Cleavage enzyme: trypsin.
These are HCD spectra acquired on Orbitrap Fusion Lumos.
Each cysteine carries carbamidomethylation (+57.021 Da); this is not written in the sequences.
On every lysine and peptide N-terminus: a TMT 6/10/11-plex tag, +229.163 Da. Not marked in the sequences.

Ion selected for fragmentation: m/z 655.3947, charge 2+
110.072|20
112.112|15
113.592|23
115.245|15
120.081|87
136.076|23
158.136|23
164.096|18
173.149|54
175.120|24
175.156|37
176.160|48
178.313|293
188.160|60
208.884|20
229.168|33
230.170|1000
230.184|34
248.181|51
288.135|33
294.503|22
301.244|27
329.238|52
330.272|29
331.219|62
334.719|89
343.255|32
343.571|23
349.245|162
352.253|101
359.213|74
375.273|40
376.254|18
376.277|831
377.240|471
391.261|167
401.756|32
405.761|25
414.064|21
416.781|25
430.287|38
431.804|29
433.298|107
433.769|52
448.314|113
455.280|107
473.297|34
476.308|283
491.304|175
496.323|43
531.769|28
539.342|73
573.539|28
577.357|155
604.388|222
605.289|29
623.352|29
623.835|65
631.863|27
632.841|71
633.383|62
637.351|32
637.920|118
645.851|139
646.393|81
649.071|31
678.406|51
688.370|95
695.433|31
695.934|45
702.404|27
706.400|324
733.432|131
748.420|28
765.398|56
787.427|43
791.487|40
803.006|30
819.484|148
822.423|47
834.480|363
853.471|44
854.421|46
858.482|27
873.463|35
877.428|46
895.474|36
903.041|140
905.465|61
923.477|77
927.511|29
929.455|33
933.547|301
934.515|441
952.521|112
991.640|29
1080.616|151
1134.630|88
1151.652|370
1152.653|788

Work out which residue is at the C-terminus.
K, that is, lysine.

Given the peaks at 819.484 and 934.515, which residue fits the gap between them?
They sit 115.031 apart, and that matches aspartate (D) (residue mass 115.027).

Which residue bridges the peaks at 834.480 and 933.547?
Here the gap is 99.067, a match for valine (V) with its residue mass of 99.068.

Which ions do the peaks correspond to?
120.081: imm(F)
230.170: cleaved tag
349.245: a1
376.277: y1
377.240: b1
448.314: a2
473.297: y2-18
476.308: b2
491.304: y2
577.357: b3
604.388: y3
646.393: precursor-18(2+)
678.406: a4
706.400: b4
733.432: y4
791.487: a5
819.484: b5
834.480: y5
933.547: y6
934.515: b6

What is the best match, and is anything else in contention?
FVTEIDK, high

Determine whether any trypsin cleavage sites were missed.
There are none.

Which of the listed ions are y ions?
y1, y2, y3, y4, y5 and y6.